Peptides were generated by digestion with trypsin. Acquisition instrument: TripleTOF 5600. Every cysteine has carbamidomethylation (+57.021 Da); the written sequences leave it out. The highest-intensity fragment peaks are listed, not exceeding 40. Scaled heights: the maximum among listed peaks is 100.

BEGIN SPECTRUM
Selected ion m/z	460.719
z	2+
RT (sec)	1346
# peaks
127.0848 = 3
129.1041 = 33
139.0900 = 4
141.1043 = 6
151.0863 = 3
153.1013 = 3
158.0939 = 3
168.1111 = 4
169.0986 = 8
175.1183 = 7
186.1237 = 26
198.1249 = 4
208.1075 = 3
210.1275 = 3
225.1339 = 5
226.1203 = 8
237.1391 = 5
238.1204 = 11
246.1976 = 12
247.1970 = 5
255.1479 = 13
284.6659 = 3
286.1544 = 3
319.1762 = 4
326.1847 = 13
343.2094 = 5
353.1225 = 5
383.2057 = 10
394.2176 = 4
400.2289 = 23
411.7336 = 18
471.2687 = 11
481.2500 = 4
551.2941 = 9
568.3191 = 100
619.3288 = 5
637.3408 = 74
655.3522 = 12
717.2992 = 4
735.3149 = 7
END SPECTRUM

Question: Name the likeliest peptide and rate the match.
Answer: GKS[+79.9663]PAGPAR (confidence 0.99)

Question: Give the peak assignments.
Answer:
* 158.0939 = y1-NH3
* 168.1111 = b2-H2O
* 169.0986 = b2-NH3
* 175.1183 = y1
* 186.1237 = b2
* 226.1203 = int(PAG)
* 255.1479 = b3-H3PO4
* 284.6659 = y6++
* 319.1762 = y7-H3PO4++
* 326.1847 = y3-NH3
* 343.2094 = y3
* 353.1225 = b3
* 383.2057 = y4-NH3
* 400.2289 = y4
* 411.7336 = prec-H3PO4++
* 471.2687 = y5
* 551.2941 = y6-NH3
* 568.3191 = y6
* 637.3408 = y7-H3PO4
* 717.2992 = y7-H2O
* 735.3149 = y7

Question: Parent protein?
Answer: Serine/arginine-rich splicing factor SR45 (SR45, Q9SEE9), residues 65 to 73; number of other genes with the same peptide: 2.

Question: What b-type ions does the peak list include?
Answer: b2 and b3.

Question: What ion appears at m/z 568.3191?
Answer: What appears at m/z 568.3191 is y6, namely the last 6 residues (PAGPAR), charge 1+.

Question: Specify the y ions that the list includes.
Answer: y1, y3, y4, y5, y6 and y7.